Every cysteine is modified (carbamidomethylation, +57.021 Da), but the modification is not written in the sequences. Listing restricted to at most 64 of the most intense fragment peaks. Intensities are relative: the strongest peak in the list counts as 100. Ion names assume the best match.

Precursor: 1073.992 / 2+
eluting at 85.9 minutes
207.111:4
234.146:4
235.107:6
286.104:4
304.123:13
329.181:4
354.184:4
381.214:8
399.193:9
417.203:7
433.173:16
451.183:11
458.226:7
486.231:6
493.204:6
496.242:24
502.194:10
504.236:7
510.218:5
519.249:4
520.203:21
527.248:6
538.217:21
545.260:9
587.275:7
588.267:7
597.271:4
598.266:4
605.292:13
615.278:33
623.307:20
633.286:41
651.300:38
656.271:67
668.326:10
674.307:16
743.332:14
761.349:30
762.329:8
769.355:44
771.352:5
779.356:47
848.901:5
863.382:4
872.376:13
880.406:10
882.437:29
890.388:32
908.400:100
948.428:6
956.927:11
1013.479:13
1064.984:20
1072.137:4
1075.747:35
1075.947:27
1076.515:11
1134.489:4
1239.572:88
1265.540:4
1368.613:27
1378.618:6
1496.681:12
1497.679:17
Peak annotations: 234.146 is y(2)+ | 381.214 is y(3)+ | 496.242 is y(4)+ | 656.271 is y(5)+ | 769.355 is y(6)+ | 882.437 is y(7)+ | 1013.479 is y(8)+ | 1239.572 is y(10)+ | 1368.613 is y(11)+ | 1496.681 is y(12)+ | 848.901 is y(14)++ | 956.927 is y(16)++ | 235.107 is b(2)+ | 451.183 is b(4)+ | 538.217 is b(5)+ | 651.300 is b(6)+ | 779.356 is b(7)+ | 908.400 is b(8)+ | 1134.489 is b(10)+ | 1265.540 is b(11)+ | 1378.618 is b(12)+ | 948.428 is y(16)-NH3++ | 433.173 is b(4)-H2O+ | 520.203 is b(5)-H2O+ | 633.286 is b(6)-H2O+ | 761.349 is b(7)-H2O+ | 762.329 is b(7)-NH3+ | 890.388 is b(8)-H2O+ | 207.111 is a(2)+ | 510.218 is a(5)+ | 623.307 is a(6)+ | 880.406 is a(8)+ | 1064.984 is p-H2O++ | 329.181 is internal SLQ | 458.226 is internal ESLQ | 1497.679 is y(12)+ isotope
Candidate peptides:
- SFSESLQEPEMLICDFSK (0.99)
Elemental formula: C93H143N21O33S2 | Explained intensity: 73% | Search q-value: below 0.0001

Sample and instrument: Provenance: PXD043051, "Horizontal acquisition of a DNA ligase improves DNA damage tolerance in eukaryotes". Biological source: Adineta vaga. The digestion used trypsin. Measured on timsTOF Pro.